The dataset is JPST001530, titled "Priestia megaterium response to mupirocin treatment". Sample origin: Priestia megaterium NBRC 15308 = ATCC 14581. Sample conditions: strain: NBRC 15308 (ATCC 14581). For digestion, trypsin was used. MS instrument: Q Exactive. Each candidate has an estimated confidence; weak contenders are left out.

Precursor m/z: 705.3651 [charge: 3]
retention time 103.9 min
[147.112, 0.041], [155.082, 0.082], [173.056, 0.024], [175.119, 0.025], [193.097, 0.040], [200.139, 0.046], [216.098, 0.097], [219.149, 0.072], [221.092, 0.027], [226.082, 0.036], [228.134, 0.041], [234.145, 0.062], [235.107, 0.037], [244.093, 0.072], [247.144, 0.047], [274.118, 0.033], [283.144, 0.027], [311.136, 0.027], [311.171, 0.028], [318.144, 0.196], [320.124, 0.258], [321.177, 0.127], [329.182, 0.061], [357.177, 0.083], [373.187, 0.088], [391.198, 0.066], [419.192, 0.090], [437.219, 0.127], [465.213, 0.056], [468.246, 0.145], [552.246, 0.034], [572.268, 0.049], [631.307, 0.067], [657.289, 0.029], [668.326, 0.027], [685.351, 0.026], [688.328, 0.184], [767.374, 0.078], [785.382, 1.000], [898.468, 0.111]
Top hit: GDFVITNINEILPGYFSSK (confidence 99%)
Formula: C98H148N22O30; Monoisotopic mass: 2113.0732 Da; Precursor mass error: +0.1 ppm; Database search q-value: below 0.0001; Species: Priestia megaterium; Observed mass: 2113.073 Da; Order taken from the database: G1-D2, I5-I11
Fragment ions:
  147.112 y(1)
  155.082 int PG
  173.056 b(2)
  193.097 int GY-CO
  200.139 int NI-CO
  216.098 int TN
  219.149 int FV-CO
  221.092 int GY
  226.082 int NE-H2O
  228.134 int NI
  234.145 y(2)
  235.107 int FS
  244.093 int NE
  247.144 int FV
  283.144 int YF-CO
  311.136 int YF
  311.171 int ITN-H2O
  318.144 int PGY
  320.124 b(3)
  321.177 y(3)
  329.182 int ITN
  357.177 int INE
  391.198 a(4)
  419.192 b(4)
  465.213 int PGYF
  468.246 y(4)
  552.246 int PGYFS
  631.307 y(5)
  688.328 y(6)
  767.374 y(7)-H2O
  785.382 y(7)
  898.468 y(8)